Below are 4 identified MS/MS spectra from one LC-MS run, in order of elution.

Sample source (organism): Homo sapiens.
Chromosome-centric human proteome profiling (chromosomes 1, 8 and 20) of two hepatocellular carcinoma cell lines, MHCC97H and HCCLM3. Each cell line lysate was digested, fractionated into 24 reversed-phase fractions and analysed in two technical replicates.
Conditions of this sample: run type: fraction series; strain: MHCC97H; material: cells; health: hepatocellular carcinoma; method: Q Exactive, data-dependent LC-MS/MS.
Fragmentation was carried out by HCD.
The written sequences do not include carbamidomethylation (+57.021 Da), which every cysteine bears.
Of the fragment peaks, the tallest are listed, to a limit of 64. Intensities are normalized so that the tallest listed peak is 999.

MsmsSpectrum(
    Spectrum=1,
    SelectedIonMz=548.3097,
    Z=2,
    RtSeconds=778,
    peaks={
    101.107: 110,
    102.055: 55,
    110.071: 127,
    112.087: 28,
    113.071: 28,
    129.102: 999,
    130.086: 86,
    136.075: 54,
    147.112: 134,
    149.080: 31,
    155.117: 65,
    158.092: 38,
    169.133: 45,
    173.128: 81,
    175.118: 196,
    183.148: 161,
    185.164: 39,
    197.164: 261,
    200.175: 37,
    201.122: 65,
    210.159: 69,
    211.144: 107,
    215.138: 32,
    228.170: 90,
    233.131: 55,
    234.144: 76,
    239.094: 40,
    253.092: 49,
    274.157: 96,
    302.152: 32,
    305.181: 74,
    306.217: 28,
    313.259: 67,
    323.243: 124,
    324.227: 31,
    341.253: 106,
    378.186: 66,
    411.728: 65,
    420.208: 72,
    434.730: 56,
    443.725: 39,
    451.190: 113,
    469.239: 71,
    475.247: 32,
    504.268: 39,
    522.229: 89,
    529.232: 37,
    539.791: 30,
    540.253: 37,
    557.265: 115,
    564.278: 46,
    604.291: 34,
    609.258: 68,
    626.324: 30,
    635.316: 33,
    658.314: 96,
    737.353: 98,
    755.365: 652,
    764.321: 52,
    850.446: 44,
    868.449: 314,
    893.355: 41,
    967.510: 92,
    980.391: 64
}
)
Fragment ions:
| m/z | ion |
|---|---|
| 147.112 | y1 +K |
| 234.144 | y2 +S |
| 305.181 | y3 +A |
| 420.208 | y4 +D |
| 557.265 | y5 +H |
| 658.314 | y6 +T |
| 755.365 | y7 +P |
| 378.186 | y7(2+) |
| 868.449 | y8 +L |
| 434.730 | y8(2+) |
| 967.510 | y9 +V |
| 228.170 | b2 +KV |
| 341.253 | b3 +L |
| 129.102 | y1-18 |
| 130.086 | y1-17 |
| 737.353 | y7-18 |
| 850.446 | y8-18 |
| 210.159 | b2-18 |
| 211.144 | b2-17 |
| 323.243 | b3-18 |
| 324.227 | b3-17 |
| 101.107 | a1 |
| 200.175 | a2 |
| 313.259 | a3 |
| 539.791 | p-17(2+) |
| 253.092 | HD internal |
| 451.190 | PTHD internal |
| 522.229 | PTHDA internal |
| 609.258 | PTHDAS internal |
| 110.071 | H immonium |
Ranking:
* KVLPTHDASK (99%)
Modified residues: none
Measured neutral mass: 1094.605 Da
Order taken from the database: none

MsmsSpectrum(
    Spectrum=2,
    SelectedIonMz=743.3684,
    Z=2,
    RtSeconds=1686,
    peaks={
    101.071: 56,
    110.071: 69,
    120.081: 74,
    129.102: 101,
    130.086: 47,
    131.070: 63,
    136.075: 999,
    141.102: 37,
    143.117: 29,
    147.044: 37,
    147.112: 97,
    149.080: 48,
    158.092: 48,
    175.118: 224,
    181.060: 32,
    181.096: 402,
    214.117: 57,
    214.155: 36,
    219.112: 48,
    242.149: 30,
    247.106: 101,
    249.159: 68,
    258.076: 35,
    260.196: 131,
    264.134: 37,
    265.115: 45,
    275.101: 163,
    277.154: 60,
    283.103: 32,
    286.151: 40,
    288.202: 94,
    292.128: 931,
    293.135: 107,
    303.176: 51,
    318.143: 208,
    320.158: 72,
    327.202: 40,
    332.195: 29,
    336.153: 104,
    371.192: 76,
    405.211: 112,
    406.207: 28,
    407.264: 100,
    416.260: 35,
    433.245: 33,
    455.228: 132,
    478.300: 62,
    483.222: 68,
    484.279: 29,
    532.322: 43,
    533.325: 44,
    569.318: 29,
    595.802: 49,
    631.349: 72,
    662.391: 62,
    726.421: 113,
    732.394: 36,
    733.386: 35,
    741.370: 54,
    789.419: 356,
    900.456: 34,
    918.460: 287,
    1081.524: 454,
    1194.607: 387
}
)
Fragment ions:
| m/z | ion |
|---|---|
| 175.118 | y1 +R |
| 303.176 | y2 +Q |
| 416.260 | y3 +I |
| 631.349 | y5 +SQ |
| 732.394 | y6 +T |
| 789.419 | y7 +G |
| 918.460 | y8 +E |
| 1081.524 | y9 +Y |
| 1194.607 | y10 +I |
| 292.128 | b2 +YQ |
| 405.211 | b3 +I |
| 158.092 | y1-17 |
| 286.151 | y2-17 |
| 900.456 | y8-18 |
| 275.101 | b2-17 |
| 264.134 | a2 |
| 214.155 | QI-28 internal |
| 242.149 | QI internal |
| 249.159 | IY-28 internal |
| 277.154 | IY internal |
| 101.071 | Q immonium |
| 136.075 | Y immonium |
Ranking:
* YQIYEGTSQIQR (99%)
Modified residues: none
Measured neutral mass: 1484.722 Da
Order taken from the database: Y1-Q2, S8-Q9

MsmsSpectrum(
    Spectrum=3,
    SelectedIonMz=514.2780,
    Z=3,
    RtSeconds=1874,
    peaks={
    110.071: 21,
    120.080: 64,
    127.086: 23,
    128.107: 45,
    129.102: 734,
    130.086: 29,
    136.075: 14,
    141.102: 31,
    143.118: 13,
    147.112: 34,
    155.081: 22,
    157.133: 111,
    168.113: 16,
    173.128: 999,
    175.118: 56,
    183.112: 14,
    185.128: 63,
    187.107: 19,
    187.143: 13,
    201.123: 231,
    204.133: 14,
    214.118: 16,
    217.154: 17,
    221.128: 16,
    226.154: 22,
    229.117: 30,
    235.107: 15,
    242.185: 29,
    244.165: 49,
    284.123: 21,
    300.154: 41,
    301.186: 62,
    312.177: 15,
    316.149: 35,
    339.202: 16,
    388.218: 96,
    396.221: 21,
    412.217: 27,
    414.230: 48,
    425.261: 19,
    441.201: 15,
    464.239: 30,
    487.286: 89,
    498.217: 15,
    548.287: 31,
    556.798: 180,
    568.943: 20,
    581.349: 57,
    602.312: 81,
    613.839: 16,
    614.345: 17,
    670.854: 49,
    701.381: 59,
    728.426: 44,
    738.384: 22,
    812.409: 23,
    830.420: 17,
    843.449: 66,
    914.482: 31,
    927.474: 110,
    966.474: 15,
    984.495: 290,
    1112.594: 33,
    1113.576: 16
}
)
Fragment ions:
| m/z | ion |
|---|---|
| 147.112 | y1 +K |
| 244.165 | y2 +P |
| 301.186 | y3 +G |
| 388.218 | y4 +S |
| 487.286 | y5 +V |
| 602.312 | y6 +D |
| 701.381 | y7 +V |
| 830.420 | y8 +E |
| 927.474 | y9 +P |
| 464.239 | y9(2+) |
| 984.495 | y10 +G |
| 1112.594 | y11 +K |
| 556.798 | y11(2+) |
| 670.854 | y13(2+) +DI |
| 201.123 | b2 +SL |
| 316.149 | b3 +D |
| 614.345 | b6 +IKG |
| 129.102 | y1-18 |
| 130.086 | y1-17 |
| 226.154 | y2-18 |
| 812.409 | y8-18 |
| 548.287 | y11-17(2+) |
| 183.112 | b2-18 |
| 173.128 | a2 |
| 127.086 | GP-28 internal |
| 155.081 | GP internal |
| 187.107 | VS internal |
| 229.117 | LD internal |
| 242.185 | IK internal |
| 284.123 | GPE internal |
| 412.217 | KGPE internal |
| 414.230 | DIKG internal |
Ranking:
* SLDIKGPEVDVSGPK (99%)
Modified residues: none
Measured neutral mass: 1539.812 Da
Order taken from the database: S1-L2

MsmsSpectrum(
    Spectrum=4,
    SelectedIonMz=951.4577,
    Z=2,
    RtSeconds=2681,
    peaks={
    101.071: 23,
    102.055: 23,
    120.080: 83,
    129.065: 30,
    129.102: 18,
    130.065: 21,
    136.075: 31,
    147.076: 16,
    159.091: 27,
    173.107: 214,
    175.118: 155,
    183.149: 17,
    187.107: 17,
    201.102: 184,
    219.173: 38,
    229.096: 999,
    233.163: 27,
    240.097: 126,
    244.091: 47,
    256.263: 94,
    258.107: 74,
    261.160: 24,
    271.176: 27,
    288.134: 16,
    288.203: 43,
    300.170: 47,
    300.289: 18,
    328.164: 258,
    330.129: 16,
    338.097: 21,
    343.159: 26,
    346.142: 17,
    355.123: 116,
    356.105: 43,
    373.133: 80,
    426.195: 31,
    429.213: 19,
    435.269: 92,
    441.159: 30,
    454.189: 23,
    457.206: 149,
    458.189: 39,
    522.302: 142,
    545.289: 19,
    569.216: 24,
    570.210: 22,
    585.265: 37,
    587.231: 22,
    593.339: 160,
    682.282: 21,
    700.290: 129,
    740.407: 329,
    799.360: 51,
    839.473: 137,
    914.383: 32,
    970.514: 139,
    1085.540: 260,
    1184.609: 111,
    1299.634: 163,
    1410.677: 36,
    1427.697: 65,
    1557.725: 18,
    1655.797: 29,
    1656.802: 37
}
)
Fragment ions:
| m/z | ion |
|---|---|
| 175.118 | y1 +R |
| 288.203 | y2 +I |
| 435.269 | y3 +F |
| 522.302 | y4 +S |
| 593.339 | y5 +A |
| 740.407 | y6 +F |
| 839.473 | y7 +V |
| 970.514 | y8 +M |
| 1085.540 | y9 +D |
| 1184.609 | y10 +V |
| 1299.634 | y11 +D |
| 1427.697 | y12 +Q |
| 1655.797 | y14 +VE |
| 271.176 | y2-17 |
| 1410.677 | y12-17 |
| 229.096 | b2-18 |
| 328.164 | b3-18 |
| 457.206 | b4-18 |
| 585.265 | b5-18 |
| 700.290 | b6-18 |
| 799.360 | b7-18 |
| 914.383 | b8-18 |
| 233.163 | FI-28 internal |
| 240.097 | EQ-18 internal |
| 244.091 | QD internal |
| 258.107 | EQ internal |
| 261.160 | FI internal |
| 330.129 | DVD internal |
| 343.159 | QDV internal |
| 346.142 | VDM internal |
| 355.123 | EQD-18 internal |
| 373.133 | EQD internal |
| 458.189 | QDVD internal |
| 101.071 | Q immonium |
| 102.055 | E immonium |
| 120.080 | F immonium |
| 1656.802 | y14 M+1 |
Ranking:
* [+42.0106]-FGVEQDVDMVFASFIR (99%)
Modified residues: acetylation on the N-terminus
Measured neutral mass: 1900.901 Da
Order taken from the database: F1-G2, V3-E4